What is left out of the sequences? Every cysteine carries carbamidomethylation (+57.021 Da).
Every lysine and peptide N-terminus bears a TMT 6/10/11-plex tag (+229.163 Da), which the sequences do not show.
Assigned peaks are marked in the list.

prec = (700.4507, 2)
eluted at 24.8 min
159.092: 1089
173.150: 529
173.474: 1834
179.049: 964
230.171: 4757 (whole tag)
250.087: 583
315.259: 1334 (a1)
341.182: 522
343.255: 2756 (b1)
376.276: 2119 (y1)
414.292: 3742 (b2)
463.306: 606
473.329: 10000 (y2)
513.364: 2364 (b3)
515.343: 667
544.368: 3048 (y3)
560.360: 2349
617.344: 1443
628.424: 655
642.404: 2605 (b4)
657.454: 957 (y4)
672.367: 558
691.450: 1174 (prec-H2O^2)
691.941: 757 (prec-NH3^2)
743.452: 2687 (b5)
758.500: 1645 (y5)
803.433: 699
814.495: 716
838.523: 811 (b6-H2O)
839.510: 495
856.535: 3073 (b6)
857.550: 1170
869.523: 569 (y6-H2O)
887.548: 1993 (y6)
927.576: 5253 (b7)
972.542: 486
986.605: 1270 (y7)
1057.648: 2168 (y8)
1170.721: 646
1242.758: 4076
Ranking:
  LAVETLAPK - 0.99
Modified residues: only the fixed ones
Chemical formula: C59[13C]8H116N12[15N]2O17
Error: +1.2 ppm
Share of listed intensity explained: 73%
Taxon: Chlamydomonas reinhardtii
Precursor neutral mass: 1398.887 Da

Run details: Species: Chlamydomonas reinhardtii. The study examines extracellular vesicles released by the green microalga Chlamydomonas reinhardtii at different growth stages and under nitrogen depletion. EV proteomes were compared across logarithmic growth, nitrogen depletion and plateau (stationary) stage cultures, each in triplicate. Proteins were proteolysed with trypsin. Fragmentation by HCD; spectra measured on Orbitrap Fusion.